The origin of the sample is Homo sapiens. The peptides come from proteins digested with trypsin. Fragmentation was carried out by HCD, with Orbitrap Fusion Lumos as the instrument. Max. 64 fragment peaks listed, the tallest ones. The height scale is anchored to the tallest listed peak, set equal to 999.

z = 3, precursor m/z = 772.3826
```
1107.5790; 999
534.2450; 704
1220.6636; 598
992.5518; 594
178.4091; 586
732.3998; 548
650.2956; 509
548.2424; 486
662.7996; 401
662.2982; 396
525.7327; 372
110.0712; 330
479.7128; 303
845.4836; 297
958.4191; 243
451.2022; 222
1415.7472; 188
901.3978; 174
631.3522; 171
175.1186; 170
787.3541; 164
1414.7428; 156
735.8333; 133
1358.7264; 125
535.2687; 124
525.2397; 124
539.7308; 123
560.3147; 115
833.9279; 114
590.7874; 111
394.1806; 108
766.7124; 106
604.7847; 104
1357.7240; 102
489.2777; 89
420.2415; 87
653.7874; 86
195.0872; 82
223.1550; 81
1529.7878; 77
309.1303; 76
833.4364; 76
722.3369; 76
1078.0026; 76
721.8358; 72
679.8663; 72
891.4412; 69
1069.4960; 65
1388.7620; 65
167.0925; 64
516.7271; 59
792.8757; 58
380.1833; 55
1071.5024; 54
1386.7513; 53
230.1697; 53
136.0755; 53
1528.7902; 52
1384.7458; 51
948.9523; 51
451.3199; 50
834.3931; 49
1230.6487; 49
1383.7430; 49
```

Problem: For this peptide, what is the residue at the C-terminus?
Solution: Residue: arginine (R).

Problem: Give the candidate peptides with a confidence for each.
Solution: [+304.2071]-DDDHNGHIDFITAASNLR
Reliability: 0.99

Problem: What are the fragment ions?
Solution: H immonium = 110.0712; int(GH-CO) = 167.0925; y1 = 175.1186; int(GH) = 195.0872; int(HNG) = 309.1303; b4++ = 394.1806; b1 = 420.2415; b5++ = 451.2022; b6++ = 479.7128; y4 = 489.2777; b2 = 535.2687; b7-NH3++ = 539.7308; b7++ = 548.2424; y5 = 560.3147; b8++ = 604.7847; y6 = 631.3522; b3 = 650.2956; b9-NH3++ = 653.7874; b9++ = 662.2982; b9++ M+1 = 662.7996; y7 = 732.3998; b10++ = 735.8333; p-NH3+++ = 766.7124; b4 = 787.3541; y8 = 845.4836; b5 = 901.3978; b6 = 958.4191; y9 = 992.5518; y10 = 1107.5790; y11 = 1220.6636; y12 = 1357.7240; y12 M+1 = 1358.7264; y13 = 1414.7428; y13 M+1 = 1415.7472; y14 = 1528.7902; y14 M+1 = 1529.7878

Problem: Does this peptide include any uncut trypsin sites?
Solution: Zero missed sites.

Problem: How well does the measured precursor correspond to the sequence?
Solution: Against the calculated m/z of 772.3827, the error is -0.1 ppm.